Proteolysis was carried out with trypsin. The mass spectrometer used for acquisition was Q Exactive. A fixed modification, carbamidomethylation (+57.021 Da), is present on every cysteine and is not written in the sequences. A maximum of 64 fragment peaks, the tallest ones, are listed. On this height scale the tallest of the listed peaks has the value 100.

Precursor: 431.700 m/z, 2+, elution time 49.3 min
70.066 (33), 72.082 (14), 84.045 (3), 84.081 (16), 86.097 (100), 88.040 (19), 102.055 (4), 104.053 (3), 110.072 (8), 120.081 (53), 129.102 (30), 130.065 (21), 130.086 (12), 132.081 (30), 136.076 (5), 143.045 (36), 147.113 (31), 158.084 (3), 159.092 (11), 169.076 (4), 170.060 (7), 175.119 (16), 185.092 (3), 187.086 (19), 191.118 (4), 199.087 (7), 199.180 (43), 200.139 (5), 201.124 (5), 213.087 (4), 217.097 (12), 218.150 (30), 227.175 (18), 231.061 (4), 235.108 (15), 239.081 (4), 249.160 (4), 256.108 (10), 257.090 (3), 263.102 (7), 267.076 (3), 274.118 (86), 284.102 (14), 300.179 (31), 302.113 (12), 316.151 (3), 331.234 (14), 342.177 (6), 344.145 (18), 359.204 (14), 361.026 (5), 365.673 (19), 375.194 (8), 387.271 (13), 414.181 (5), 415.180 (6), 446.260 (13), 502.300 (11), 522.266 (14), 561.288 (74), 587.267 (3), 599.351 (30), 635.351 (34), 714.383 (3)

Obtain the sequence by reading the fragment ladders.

The precursor m/z of 431.700 at charge 2+ translates to a neutral mass of 861.385 Da.

y-ion ladder, read starting at the C-terminus, from H2O plus a proton (19.018):
y1 147.113: +128.095 = K
y2 218.150: +71.037 = A
y3 331.234: +113.084 = L/I
y4 446.260: +115.026 = D
y5 561.288: +115.028 = D
What is left from the last y ion to MH+: 301.10 = a gap consistent with D + W

Putting the steps together: [301.10 Da]DDLAK. This is not a full sequence. Leu and Ile weigh the same, so both are written L.

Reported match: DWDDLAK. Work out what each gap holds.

Gap 301.10 -> DW (301.106)
The peptide's calculated mass is 861.387 Da.

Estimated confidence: 99%
Fragment ions: 84.081 -> imm K-NH3 | 86.097 -> imm L/I | 88.040 -> a_1 | 129.102 -> y_1-H2O | 130.086 -> y_1-NH3 | 147.113 -> y_1 | 159.092 -> imm W | 200.139 -> y_2-H2O | 201.124 -> y_2-NH3 | 218.150 -> y_2 | 231.061 -> internal DD | 274.118 -> a_2 | 284.102 -> b_2-H2O | 302.113 -> b_2 | 331.234 -> y_3 | 344.145 -> internal DDL | 365.673 -> y_6-NH3++ | 415.180 -> internal DDLA | 446.260 -> y_4 | 561.288 -> y_5